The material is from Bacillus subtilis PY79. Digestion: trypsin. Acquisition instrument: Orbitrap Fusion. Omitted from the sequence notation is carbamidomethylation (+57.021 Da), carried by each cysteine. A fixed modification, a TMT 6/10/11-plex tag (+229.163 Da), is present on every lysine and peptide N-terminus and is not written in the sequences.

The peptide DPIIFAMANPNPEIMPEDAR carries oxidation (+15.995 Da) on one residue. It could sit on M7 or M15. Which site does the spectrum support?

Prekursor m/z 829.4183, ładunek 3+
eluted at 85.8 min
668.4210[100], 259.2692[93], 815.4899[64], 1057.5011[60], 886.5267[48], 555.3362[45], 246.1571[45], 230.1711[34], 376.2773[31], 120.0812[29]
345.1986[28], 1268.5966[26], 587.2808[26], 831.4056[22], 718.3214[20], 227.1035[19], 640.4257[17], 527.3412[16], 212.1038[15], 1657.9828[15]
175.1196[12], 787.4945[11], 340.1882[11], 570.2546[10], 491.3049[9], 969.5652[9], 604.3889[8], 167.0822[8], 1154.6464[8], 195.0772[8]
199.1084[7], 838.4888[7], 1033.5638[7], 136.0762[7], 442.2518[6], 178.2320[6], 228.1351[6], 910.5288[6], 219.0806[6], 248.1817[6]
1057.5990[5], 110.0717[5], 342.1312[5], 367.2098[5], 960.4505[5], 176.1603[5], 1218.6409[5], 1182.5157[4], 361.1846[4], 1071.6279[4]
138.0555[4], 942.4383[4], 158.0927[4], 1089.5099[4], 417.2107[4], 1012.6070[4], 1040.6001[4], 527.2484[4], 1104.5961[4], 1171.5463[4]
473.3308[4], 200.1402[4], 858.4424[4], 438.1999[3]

The modification is assigned to M7: DPIIFAM(ox)ANPNPEIMPEDAR. M7 fits y7 at 831.4056, y9 at 1057.5011 and y11 at 1268.5966; the alternative, M15, fails to.

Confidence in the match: fairly high, 90%
Fragment annotation: imm F at 120.0812, y1-NH3 at 158.0927, y1 at 175.1196, internal-PE-CO at 199.1084, internal-NP at 212.1038, internal-AM(ox) at 219.0806, internal-PE at 227.1035, cleaved tag at 230.1711, y2 at 246.1571, internal-PEI at 340.1882, internal-PED at 342.1312, b1 at 345.1986, y3 at 361.1846, internal-PNPE at 438.1999, b2 at 442.2518, a3 at 527.3412, b3 at 555.3362, y5-NH3 at 570.2546, y5 at 587.2808, a4 at 640.4257, b4 at 668.4210, y6 at 718.3214, a5 at 787.4945, b5 at 815.4899, y7 at 831.4056, b6 at 886.5267, y8-H2O at 942.4383, y8 at 960.4505, b7-CH4SO at 969.5652, b7 at 1033.5638, b8-CH4SO at 1040.6001, y9 at 1057.5011, b8 at 1104.5961, b9-CH4SO at 1154.6464, y10 at 1171.5463, b9 at 1218.6409, y11 at 1268.5966